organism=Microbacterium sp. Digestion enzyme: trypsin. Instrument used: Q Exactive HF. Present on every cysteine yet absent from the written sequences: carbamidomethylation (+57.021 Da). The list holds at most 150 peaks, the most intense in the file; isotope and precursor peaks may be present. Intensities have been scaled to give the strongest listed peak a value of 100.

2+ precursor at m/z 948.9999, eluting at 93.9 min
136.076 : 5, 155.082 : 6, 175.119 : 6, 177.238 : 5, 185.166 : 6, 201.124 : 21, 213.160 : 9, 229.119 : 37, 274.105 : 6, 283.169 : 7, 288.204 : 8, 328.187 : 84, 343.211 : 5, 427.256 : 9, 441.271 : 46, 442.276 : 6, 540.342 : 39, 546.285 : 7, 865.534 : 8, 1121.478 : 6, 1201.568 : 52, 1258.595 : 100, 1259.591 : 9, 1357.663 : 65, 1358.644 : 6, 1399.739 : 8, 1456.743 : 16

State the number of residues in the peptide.
18 residues.

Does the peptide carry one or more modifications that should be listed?
Negative.

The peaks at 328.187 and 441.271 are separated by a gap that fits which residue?
The residue mass of leucine or isoleucine (L/I) is 113.084, which matches the gap of 113.084.

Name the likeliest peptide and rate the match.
{"DLVLVVGPEGGISDEELR": "near certain, 99%"}

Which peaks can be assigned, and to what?
y_1: 175.119
y_2: 288.204
y_4: 546.285
y_11: 1201.568
y_12: 1258.595
y_13: 1357.663
y_14: 1456.743
b_2: 229.119
b_3: 328.187
b_4: 441.271
b_5: 540.342
a_2: 201.124
internal GP: 155.082
internal LV-CO: 185.166
internal LV: 213.160
b_4 M+1: 442.276
y_12 M+1: 1259.591

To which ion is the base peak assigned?
m/z 1258.595 is assigned as y_12, that is, the last 12 residues (GPEGGISDEELR), charge 1+.

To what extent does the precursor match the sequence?
The calculated m/z equals 948.9993; accordingly, the error equals +0.6 ppm.

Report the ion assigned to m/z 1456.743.
m/z: 1456.743 | Ion: y_14 | Description: the last 14 residues (VVGPEGGISDEELR), charge 1+